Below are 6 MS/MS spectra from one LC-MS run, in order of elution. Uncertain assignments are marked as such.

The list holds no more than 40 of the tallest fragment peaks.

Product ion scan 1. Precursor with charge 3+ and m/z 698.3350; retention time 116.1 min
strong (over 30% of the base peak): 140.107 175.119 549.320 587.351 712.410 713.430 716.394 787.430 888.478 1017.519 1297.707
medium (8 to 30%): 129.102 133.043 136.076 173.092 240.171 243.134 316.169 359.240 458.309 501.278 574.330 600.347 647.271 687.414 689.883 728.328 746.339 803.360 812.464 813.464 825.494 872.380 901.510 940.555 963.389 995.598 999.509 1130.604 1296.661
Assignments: 888.478 -> y7, 716.394 -> y5, 787.430 -> y6, 1017.519 -> y8, 587.351 -> y4, 175.119 -> y1, 458.309 -> y3, 963.389 -> b8, 999.509 -> y8-H2O, 359.240 -> y2, 746.339 -> b6, 133.043 -> imm C(cam), 647.271 -> b5, 728.328 -> b6-H2O, 316.169 -> b2, 1130.604 -> y9, 243.134 -> int(LE), 803.360 -> b7, 173.092 -> int(TA)
Peptide call: [+56.0262]-KMEDSVGC[+57.0215]LETAEEVK[+56.0262]R
Estimated confidence: uncertain, 60%
Runners-up: K[+56.0262]MEDSVGC[+57.0215]LETAEEVK[+56.0262]R, outside chance, 25%
The peaks do not settle the modification site.
Measured neutral mass: 2091.983 Da

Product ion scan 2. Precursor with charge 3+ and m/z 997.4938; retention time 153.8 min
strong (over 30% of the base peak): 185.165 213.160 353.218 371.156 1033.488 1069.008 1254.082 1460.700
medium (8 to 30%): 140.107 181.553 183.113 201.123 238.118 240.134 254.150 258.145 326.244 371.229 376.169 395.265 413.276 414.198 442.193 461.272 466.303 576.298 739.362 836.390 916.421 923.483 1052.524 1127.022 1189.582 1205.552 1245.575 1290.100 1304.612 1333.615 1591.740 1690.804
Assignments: 213.160 -> b2, 1254.082 -> y22²⁺, 185.165 -> a2, 1033.488 -> y17²⁺, 371.156 -> int(PSAD), 1460.700 -> y12, 1069.008 -> y18²⁺, 442.193 -> int(PSADA), 1591.740 -> y13, 395.265 -> b4-H2O, 326.244 -> b3, 1304.612 -> y10, 461.272 -> y4, 466.303 -> b5-H2O, 183.113 -> int(IS-H2O), 1245.575 -> y22-NH3²⁺, 376.169 -> int(PMF), 1205.552 -> y21²⁺, 413.276 -> b4, 1690.804 -> y14, 576.298 -> y5, 739.362 -> y6, 201.123 -> int(IS)
Peptide call: VIISAPSADAPMFVMGVNHEK[+57.0215]YDNSLK
Estimated confidence: uncertain, 55%
Runners-up: VIISAPSADAPMFVMGVNH[+57.0215]EKYDNSLK, outside chance, 15%
The peaks do not settle the modification site.
Measured neutral mass: 2989.460 Da

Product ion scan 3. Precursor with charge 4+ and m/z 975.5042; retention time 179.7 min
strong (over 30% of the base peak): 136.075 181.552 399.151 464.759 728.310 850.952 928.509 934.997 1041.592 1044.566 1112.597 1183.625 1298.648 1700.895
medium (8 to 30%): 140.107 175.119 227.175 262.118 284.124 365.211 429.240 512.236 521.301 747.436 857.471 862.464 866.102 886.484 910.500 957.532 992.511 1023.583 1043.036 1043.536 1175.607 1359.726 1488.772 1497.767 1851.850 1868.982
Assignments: 934.997 -> y18²⁺, 1298.648 -> y25²⁺, 464.759 -> b9²⁺, 850.952 -> y16²⁺, 136.075 -> imm Y, 399.151 -> int(PADD), 1041.592 -> b10, 928.509 -> b9, 1112.597 -> y10, 1700.895 -> y16, 866.102 -> y25³⁺, 1868.982 -> y18, 1175.607 -> b34³⁺, 521.301 -> b10²⁺, 284.124 -> int(PAD), 1043.536 -> y20²⁺ 13C, 175.119 -> y1, 862.464 -> y8, 512.236 -> int(PADDL), 747.436 -> y7, 429.240 -> b8²⁺, 1043.036 -> y20²⁺, 992.511 -> y19²⁺, 365.211 -> b7²⁺, 957.532 -> y9-H2O, 910.500 -> b9-H2O, 857.471 -> b8, 1023.583 -> b10-H2O
Peptide call: K[+56.0262]GSITSVQAIYVPADDLTDPAPATTFAHLDATTVLSR
Estimated confidence: outside chance, 25%
Runners-up: [+56.0262]-KGSITSVQAIYVPADDLTDPAPATTFAHLDATTVLSR, outside chance, 10%
The peaks do not settle the modification site.
Measured neutral mass: 3897.988 Da

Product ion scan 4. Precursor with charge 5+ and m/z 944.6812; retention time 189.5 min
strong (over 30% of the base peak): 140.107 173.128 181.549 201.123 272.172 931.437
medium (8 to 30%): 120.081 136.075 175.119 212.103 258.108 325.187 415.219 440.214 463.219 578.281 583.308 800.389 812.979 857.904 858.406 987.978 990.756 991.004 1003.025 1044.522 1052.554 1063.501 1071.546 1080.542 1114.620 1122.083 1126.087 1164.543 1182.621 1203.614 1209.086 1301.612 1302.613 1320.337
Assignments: 173.128 -> a2, 931.437 -> y14²⁺, 201.123 -> b2, 987.978 -> y15²⁺, 136.075 -> imm Y, 1164.543 -> y9, 1044.522 -> y16²⁺, 175.119 -> y1, 1302.613 -> y10 13C, 1063.501 -> y8, 440.214 -> int(PNLD), 463.219 -> int(DYK[+56.0262]), 858.406 -> y13²⁺ 13C, 1301.612 -> y10, 415.219 -> b4, 120.081 -> imm F, 857.904 -> y13²⁺, 325.187 -> int(PNL), 800.389 -> y12²⁺, 578.281 -> b5
Peptide call: SIVDYK[+56.0262]PNLDLLEQQHQLIQEALIFDNK[+56.0262]HTNYTMEHIR
Estimated confidence: uncertain, 40%
Measured neutral mass: 4718.370 Da

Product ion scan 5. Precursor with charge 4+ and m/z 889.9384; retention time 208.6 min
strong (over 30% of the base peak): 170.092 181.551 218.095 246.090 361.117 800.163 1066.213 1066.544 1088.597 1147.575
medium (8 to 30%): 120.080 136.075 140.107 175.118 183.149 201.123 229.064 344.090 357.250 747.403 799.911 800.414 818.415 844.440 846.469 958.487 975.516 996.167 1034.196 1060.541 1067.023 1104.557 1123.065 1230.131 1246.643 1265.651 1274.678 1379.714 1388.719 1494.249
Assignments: 1066.544 -> y27³⁺ 13C, 246.090 -> b2, 800.163 -> y27⁴⁺ 13C, 218.095 -> a2, 1066.213 -> y27³⁺, 361.117 -> b3, 1147.575 -> y9, 1265.651 -> y21²⁺, 800.414 -> y27⁴⁺ 13C2, 229.064 -> b2-NH3, 1104.557 -> y28³⁺, 175.118 -> y1, 996.167 -> y25³⁺, 1060.541 -> y8, 818.415 -> y6, 799.911 -> y27⁴⁺, 1123.065 -> y18²⁺, 120.080 -> imm F, 1230.131 -> y20²⁺, 344.090 -> b3-NH3, 1246.643 -> y10
Peptide call: NMDPLNDNIATLLHQSSDK[+56.0262]FVSELWKDVDR
Estimated confidence: outside chance, 35%
Measured neutral mass: 3555.724 Da

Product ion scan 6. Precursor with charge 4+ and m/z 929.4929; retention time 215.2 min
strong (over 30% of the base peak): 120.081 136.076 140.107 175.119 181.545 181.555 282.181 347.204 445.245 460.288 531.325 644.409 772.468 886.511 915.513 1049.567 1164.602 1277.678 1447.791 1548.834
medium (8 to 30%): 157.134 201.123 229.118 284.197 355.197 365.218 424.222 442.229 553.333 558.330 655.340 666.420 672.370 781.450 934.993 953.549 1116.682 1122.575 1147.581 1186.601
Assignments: 531.325 -> y5, 1164.602 -> y10, 644.409 -> y6, 136.076 -> imm Y, 460.288 -> y4, 445.245 -> int(PYK[+56.0262]), 1447.791 -> y13, 347.204 -> y3, 915.513 -> y16²⁺, 175.119 -> y1, 120.081 -> imm F, 1548.834 -> y14, 886.511 -> y8, 772.468 -> y7, 1277.678 -> y11, 1049.567 -> y9, 282.181 -> int(PK[+56.0262]), 672.370 -> int(PYK[+56.0262]LN), 201.123 -> b2, 229.118 -> int(ID), 355.197 -> b4-H2O, 666.420 -> int(PK[+56.0262]TGLI), 553.333 -> int(PK[+56.0262]TGL), 442.229 -> b5-H2O, 558.330 -> int(PYK[+56.0262]L), 284.197 -> int(GLI), 1147.581 -> y10-NH3
Peptide call: ISATSIFFESMPYK[+56.0262]LNPK[+56.0262]TGLIDYNQLALTAR
Estimated confidence: outside chance, 35%
Measured neutral mass: 3713.942 Da

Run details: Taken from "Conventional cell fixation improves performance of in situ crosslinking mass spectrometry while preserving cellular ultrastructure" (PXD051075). The study's record names Escherichia coli and Homo sapiens. Live, formaldehyde-fixed or fixed+permeabilized A549 cells labeled with 1 mM NHS ester for 30 min, Tris-quenched, formaldehyde reversed by boiling, SP3 cleanup, trypsin digest, C18 ZipTip; nanoLC C18 50 cm, Orbitrap Eclipse DDA stepped HCD. Conditions of this sample: strain: A549; material: cells; treatment: 4% formaldehyde fixation; dose: 1 mM labeling reagent; time: 30 min labeling; medium: Ham's F-12K with 10% FBS. The proteins were cleaved with trypsin. Measured on Orbitrap Eclipse (HCD).